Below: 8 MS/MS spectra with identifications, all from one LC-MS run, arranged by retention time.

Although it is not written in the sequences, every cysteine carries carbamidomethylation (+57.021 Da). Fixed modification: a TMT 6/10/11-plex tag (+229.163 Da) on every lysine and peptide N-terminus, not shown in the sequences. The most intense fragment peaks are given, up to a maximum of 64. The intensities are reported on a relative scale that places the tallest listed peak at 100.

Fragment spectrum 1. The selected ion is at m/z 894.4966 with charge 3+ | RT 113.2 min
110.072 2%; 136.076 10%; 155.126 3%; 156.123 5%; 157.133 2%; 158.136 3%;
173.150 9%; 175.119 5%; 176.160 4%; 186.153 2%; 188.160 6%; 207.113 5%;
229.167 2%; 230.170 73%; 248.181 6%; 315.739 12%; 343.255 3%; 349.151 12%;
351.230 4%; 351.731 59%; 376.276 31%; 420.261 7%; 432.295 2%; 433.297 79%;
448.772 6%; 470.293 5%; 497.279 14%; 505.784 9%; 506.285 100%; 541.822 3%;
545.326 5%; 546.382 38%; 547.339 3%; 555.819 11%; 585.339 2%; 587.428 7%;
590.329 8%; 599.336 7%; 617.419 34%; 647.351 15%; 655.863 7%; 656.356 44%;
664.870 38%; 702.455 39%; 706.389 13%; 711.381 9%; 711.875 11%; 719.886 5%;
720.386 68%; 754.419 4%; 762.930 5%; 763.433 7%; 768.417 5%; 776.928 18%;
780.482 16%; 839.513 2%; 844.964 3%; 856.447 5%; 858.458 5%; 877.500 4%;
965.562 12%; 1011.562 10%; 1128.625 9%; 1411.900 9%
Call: KDHGDVSNQLYANYAIGK at M+1
Conf.: firm
Other candidates: none in contention
Chemical formula: C111[13C]12H193N28[15N]3O35
Intensity explained: 80%
Measured neutral mass: 2680.468 Da (M+1 peak)
Residues whose order the peaks leave open: A12-N13
Labelled peaks:
| m/z | ion |
|---|---|
| 110.072 | H immonium |
| 136.076 | Y immonium |
| 230.170 | cleaved tag |
| 349.151 | YAN internal |
| 351.731 | b2 2+ |
| 376.276 | y1 |
| 420.261 | b3 2+ |
| 433.297 | y2 |
| 448.772 | b4 2+ |
| 497.279 | b5-H2O 2+ |
| 506.285 | b5 2+ |
| 546.382 | y3 |
| 555.819 | b6 2+ |
| 587.428 | b1 |
| 590.329 | b7-H2O 2+ |
| 599.336 | b7 2+ |
| 617.419 | y4 |
| 647.351 | b8-H2O 2+ |
| 656.356 | b8 2+ |
| 702.455 | b2 |
| 711.381 | b9-H2O 2+ |
| 711.875 | b9-NH3 2+ |
| 720.386 | b9 2+ |
| 768.417 | b10-NH3 2+ |
| 776.928 | b10 2+ |
| 780.482 | y5 |
| 839.513 | b3 |
| 858.458 | b11 2+ |
| 877.500 | y6-NH3 |
| 965.562 | y7 |
| 1011.562 | b5 |
| 1128.625 | y8 |

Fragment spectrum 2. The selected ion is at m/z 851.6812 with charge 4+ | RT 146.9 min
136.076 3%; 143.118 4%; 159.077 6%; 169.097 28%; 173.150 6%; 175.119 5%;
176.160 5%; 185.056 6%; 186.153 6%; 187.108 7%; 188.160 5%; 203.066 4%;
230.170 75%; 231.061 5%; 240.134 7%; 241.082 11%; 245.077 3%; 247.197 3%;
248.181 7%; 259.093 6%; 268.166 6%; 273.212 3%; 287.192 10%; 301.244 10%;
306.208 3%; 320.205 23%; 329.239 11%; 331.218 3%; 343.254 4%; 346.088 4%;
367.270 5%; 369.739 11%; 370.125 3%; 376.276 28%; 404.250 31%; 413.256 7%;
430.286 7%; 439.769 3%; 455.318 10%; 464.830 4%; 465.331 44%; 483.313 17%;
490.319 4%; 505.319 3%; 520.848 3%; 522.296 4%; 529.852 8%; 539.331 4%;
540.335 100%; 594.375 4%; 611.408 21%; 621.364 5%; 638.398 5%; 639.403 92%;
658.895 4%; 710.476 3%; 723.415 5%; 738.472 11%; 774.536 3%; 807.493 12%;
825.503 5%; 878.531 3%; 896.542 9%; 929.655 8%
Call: GPVGVVSAVDDDDDEEEEEEEPVKK at M+1
Conf.: firm
Other candidates: none in contention
Chemical formula: C136[13C]12H235N30[15N]3O57
Intensity explained: 72%
Measured neutral mass: 3402.696 Da (M+1 peak)
Residues whose order the peaks leave open: P2-V3, V9-E17, P22-V23
Labelled peaks:
| m/z | ion |
|---|---|
| 159.077 | SA internal |
| 169.097 | VS-H2O internal |
| 187.108 | VS internal |
| 203.066 | DD-CO internal |
| 230.170 | cleaved tag |
| 231.061 | DD internal |
| 241.082 | EE-H2O internal |
| 245.077 | DE internal |
| 259.093 | EE internal |
| 287.192 | b1 |
| 346.088 | DDD internal |
| 367.270 | y2 2+ |
| 376.276 | y1 |
| 455.318 | a3 |
| 465.331 | y4 2+ |
| 483.313 | b3 |
| 520.848 | y5-H2O 2+ |
| 529.852 | y5 2+ |
| 540.335 | b4 |
| 594.375 | y6 2+ |
| 611.408 | a5 |
| 639.403 | b5 |
| 658.895 | y7 2+ |
| 710.476 | a6 |
| 723.415 | y8 2+ |
| 738.472 | b6 |
| 807.493 | b7-H2O |
| 825.503 | b7 |
| 878.531 | b8-H2O |
| 896.542 | b8 |
| 929.655 | y4 |

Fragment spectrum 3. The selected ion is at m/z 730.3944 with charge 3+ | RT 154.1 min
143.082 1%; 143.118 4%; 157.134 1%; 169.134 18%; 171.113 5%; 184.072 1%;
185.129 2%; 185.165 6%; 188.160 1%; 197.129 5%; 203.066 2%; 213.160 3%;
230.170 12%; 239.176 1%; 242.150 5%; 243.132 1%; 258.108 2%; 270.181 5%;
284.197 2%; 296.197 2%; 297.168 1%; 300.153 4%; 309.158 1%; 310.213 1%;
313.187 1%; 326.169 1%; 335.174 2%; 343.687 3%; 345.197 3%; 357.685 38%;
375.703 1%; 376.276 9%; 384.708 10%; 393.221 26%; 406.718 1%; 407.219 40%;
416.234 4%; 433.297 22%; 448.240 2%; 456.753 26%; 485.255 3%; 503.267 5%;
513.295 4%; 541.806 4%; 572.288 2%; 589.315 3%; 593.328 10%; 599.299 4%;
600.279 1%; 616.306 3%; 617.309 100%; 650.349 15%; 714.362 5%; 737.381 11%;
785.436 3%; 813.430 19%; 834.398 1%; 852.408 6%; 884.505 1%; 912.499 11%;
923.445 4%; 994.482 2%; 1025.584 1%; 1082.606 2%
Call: DASNPVVIGLAADSGCGK
Conf.: firm
Other candidates: none in contention
Chemical formula: C87[13C]8H159N23[15N]2O31S
Intensity explained: 65%
Measured neutral mass: 2188.161 Da
Residues whose order the peaks leave open: none
Labelled peaks:
| m/z | ion |
|---|---|
| 143.082 | AA internal |
| 143.118 | IG-CO internal |
| 157.134 | LA-CO internal |
| 169.134 | PV-CO internal |
| 171.113 | IG internal |
| 185.129 | LA internal |
| 185.165 | VI-CO internal |
| 197.129 | PV internal |
| 203.066 | DS internal |
| 213.160 | VI internal |
| 230.170 | cleaved tag |
| 242.150 | GLA internal |
| 258.108 | AAD internal |
| 270.181 | VIG internal |
| 284.197 | IGL internal |
| 296.197 | PVV internal |
| 297.168 | y3 2+ |
| 313.187 | GLAA internal |
| 345.197 | b1 |
| 376.276 | y1 |
| 416.234 | b2 |
| 433.297 | y2 |
| 485.255 | b3-H2O |
| 503.267 | b3 |
| 589.315 | a4 |
| 593.328 | y3 |
| 599.299 | b4-H2O |
| 600.279 | b4-NH3 |
| 617.309 | b4 |
| 650.349 | y4 |
| 714.362 | b5 |
| 737.381 | y5 |
| 785.436 | a6 |
| 813.430 | b6 |
| 834.398 | y6-H2O |
| 852.408 | y6 |
| 884.505 | a7 |
| 912.499 | b7 |
| 923.445 | y7 |
| 994.482 | y8 |
| 1025.584 | b8 |
| 1082.606 | b9 |

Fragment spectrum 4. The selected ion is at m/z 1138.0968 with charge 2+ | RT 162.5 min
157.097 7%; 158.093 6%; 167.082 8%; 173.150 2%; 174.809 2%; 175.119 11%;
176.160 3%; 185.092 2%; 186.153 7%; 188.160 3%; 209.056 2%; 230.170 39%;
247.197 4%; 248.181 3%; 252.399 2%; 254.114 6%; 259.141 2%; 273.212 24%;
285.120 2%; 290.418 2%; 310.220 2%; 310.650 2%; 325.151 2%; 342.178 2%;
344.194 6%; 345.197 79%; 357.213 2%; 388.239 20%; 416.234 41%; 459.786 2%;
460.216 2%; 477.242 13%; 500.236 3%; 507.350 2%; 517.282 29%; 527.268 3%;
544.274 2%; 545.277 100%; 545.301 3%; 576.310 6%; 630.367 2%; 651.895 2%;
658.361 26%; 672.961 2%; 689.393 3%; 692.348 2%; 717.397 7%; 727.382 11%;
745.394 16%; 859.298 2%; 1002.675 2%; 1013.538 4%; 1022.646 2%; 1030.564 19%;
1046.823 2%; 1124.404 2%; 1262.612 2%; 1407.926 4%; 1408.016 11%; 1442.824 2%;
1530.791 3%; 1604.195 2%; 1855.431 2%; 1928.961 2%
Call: DAELSPSSIDQNVLVGGSTR at M+1
Conf.: firm
Other candidates: none in contention
Chemical formula: C92[13C]4H161N26[15N]O36
Intensity explained: 78%
Measured neutral mass: 2274.179 Da (M+1 peak)
Residues whose order the peaks leave open: P6-D10, Q11-V13, G16-T19
Labelled peaks:
| m/z | ion |
|---|---|
| 157.097 | VG internal |
| 158.093 | y1-NH3 |
| 167.082 | SP-H2O internal |
| 175.119 | y1 |
| 185.092 | SP internal |
| 230.170 | cleaved tag |
| 259.141 | y2-NH3 |
| 342.178 | QNV internal |
| 345.197 | b1 |
| 388.239 | a2 |
| 416.234 | b2 |
| 460.216 | y5-NH3 |
| 477.242 | y5 |
| 500.236 | PSSID internal |
| 517.282 | a3 |
| 527.268 | b3-H2O |
| 545.277 | b3 |
| 576.310 | y6 |
| 630.367 | a4 |
| 658.361 | b4 |
| 689.393 | y7 |
| 717.397 | a5 |
| 727.382 | b5-H2O |
| 745.394 | b5 |
| 1013.538 | y10-NH3 |
| 1030.564 | y10 |

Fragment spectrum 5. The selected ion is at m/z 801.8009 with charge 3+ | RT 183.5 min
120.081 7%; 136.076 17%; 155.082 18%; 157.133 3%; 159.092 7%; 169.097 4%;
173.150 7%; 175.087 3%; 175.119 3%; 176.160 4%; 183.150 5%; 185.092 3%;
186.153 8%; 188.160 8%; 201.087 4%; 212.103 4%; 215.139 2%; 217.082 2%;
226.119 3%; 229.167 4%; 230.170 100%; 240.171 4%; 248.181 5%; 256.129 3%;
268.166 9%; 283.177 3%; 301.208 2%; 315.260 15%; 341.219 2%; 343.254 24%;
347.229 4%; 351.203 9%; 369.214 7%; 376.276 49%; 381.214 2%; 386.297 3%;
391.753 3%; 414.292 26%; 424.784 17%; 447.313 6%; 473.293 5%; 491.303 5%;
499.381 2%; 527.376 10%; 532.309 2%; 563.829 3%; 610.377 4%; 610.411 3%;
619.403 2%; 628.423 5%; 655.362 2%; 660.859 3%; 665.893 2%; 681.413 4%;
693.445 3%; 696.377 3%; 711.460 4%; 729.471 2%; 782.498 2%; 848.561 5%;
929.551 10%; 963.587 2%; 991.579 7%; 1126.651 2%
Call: IALTTAEYLAYDKDK at M+1
Conf.: firm
Other candidates: none in contention
Chemical formula: C102[13C]12H183N20[15N]3O32
Intensity explained: 63%
Measured neutral mass: 2402.381 Da (M+1 peak)
Residues whose order the peaks leave open: A6-E7, Y8-A10
Labelled peaks:
| m/z | ion |
|---|---|
| 136.076 | Y immonium |
| 201.087 | AE internal |
| 215.139 | LT internal |
| 230.170 | cleaved tag |
| 315.260 | a1 |
| 343.254 | b1 |
| 376.276 | y1 |
| 386.297 | a2 |
| 414.292 | b2 |
| 424.784 | y3 2+ |
| 473.293 | y2-H2O |
| 491.303 | y2 |
| 499.381 | a3 |
| 527.376 | b3 |
| 563.829 | y5 2+ |
| 610.411 | b4-H2O |
| 628.423 | b4 |
| 711.460 | b5-H2O |
| 729.471 | b5 |
| 782.498 | b6-H2O |
| 848.561 | y3 |
| 929.551 | b7 |
| 963.587 | y4 |
| 1126.651 | y5 |

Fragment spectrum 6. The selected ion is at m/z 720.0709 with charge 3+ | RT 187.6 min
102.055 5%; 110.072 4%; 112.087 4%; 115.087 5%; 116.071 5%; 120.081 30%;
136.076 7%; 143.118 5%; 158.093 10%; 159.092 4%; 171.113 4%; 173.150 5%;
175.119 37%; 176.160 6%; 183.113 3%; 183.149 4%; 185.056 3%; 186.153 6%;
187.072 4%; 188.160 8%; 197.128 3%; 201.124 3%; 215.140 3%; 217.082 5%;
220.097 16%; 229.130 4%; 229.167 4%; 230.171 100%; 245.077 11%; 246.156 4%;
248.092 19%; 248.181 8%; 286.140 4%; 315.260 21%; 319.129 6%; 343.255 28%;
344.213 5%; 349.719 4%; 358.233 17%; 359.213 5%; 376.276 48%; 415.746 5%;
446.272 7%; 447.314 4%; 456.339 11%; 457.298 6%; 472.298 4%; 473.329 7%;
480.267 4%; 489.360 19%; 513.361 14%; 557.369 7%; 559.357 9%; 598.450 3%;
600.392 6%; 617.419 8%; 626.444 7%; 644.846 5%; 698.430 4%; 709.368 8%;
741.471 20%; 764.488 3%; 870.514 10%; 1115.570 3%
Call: ILGLDELSEEDRLTVAR
Conf.: firm
Other candidates: none in contention
Chemical formula: C90[13C]4H161N24[15N]O32
Intensity explained: 53%
Measured neutral mass: 2157.191 Da
Residues whose order the peaks leave open: L7-E9, T14-V15
Labelled peaks:
| m/z | ion |
|---|---|
| 102.055 | E immonium |
| 112.087 | R-NH3 immonium |
| 158.093 | y1-NH3 |
| 175.119 | y1 |
| 229.130 | y2-NH3 |
| 230.171 | cleaved tag |
| 246.156 | y2 |
| 286.140 | GLD internal |
| 315.260 | a1 |
| 343.255 | b1 |
| 349.719 | y6-NH3 2+ |
| 358.233 | y6 2+ |
| 415.746 | y7 2+ |
| 446.272 | y4 |
| 456.339 | b2 |
| 480.267 | y8 2+ |
| 513.361 | b3 |
| 559.357 | y5 |
| 598.450 | a4 |
| 626.444 | b4 |
| 644.846 | y11 2+ |
| 698.430 | y6-NH3 |
| 709.368 | y12 2+ |
| 741.471 | b5 |
| 870.514 | b6 |

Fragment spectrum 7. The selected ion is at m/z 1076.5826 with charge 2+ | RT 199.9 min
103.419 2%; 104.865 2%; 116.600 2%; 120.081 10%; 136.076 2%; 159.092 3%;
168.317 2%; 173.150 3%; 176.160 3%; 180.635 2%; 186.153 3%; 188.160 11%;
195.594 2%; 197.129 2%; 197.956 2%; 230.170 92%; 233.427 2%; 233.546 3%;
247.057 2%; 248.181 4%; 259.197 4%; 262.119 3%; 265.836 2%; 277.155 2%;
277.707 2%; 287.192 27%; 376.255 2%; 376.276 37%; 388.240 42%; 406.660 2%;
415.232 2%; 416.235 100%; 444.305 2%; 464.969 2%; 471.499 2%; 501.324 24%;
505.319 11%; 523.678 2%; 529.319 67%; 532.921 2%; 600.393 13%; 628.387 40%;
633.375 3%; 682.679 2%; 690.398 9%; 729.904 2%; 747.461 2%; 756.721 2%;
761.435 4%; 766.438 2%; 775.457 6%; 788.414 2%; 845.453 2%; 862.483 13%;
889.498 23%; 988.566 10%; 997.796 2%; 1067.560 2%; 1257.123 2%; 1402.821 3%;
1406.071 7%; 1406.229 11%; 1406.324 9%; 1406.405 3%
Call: GELVFNVWDTAGQEK at M+1
Conf.: firm
Other candidates: none in contention
Chemical formula: C92[13C]8H153N21[15N]2O29
Intensity explained: 82%
Measured neutral mass: 2151.151 Da (M+1 peak)
Residues whose order the peaks leave open: W8-D9
Labelled peaks:
| m/z | ion |
|---|---|
| 120.081 | F immonium |
| 159.092 | W immonium |
| 230.170 | cleaved tag |
| 259.197 | a1 |
| 262.119 | FN internal |
| 287.192 | b1 |
| 376.276 | y1 |
| 388.240 | a2 |
| 416.235 | b2 |
| 501.324 | a3 |
| 505.319 | y2 |
| 529.319 | b3 |
| 600.393 | a4 |
| 628.387 | b4 |
| 633.375 | y3 |
| 690.398 | y4 |
| 747.461 | a5 |
| 761.435 | y5 |
| 775.457 | b5 |
| 845.453 | y6-NH3 |
| 862.483 | y6 |
| 889.498 | b6 |
| 988.566 | b7 |
| 1067.560 | p-NH3 2+ |

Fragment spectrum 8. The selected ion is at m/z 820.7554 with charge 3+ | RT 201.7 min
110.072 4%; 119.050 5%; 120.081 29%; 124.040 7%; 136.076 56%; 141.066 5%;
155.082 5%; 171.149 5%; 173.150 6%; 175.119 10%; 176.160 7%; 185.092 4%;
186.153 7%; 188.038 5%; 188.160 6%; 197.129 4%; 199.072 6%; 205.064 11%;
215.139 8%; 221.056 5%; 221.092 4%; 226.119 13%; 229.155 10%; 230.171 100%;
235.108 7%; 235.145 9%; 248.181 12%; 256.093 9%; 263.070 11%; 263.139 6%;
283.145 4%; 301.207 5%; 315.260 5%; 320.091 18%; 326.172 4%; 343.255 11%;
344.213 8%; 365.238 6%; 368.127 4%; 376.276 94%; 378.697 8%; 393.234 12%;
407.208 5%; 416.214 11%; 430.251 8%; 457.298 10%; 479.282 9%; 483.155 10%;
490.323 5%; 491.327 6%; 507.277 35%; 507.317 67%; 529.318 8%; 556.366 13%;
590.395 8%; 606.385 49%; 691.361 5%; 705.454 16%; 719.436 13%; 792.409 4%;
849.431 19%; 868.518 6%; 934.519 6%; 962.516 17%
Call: YNPSTGIYGM[Oxidation]DFYVVMK at M+1
Conf.: firm
Other candidates: none in contention
Chemical formula: C108[13C]8H173N21[15N]2O31S2
Intensity explained: 69%
Measured neutral mass: 2459.244 Da (M+1 peak)
Residues whose order the peaks leave open: P3-S4, Y8-F12
Labelled peaks:
| m/z | ion |
|---|---|
| 120.081 | F immonium |
| 136.076 | Y immonium |
| 185.092 | PS internal |
| 205.064 | GM[Oxidation] internal |
| 221.092 | YG internal |
| 230.171 | cleaved tag |
| 235.145 | YV-CO internal |
| 263.070 | M[Oxidation]D internal |
| 263.139 | YV internal |
| 320.091 | GM[Oxidation]D internal |
| 365.238 | a1 |
| 368.127 | YGM[Oxidation] internal |
| 376.276 | y1 |
| 393.234 | b1 |
| 479.282 | a2 |
| 483.155 | YGM[Oxidation]D internal |
| 507.277 | b2 |
| 507.317 | y2 |
| 606.385 | y3 |
| 691.361 | b4 |
| 705.454 | y4 |
| 792.409 | b5 |
| 849.431 | b6 |
| 868.518 | y5 |
| 934.519 | a7 |
| 962.516 | b7 |

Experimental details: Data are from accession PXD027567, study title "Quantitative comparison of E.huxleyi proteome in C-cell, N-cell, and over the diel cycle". The sample material stems from Emiliania huxleyi. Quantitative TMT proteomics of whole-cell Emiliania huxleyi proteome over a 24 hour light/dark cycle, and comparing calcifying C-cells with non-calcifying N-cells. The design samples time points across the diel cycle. Peptides were produced with trypsin as the protease. The spectra come from Q Exactive HF, and fragmentation was by HCD.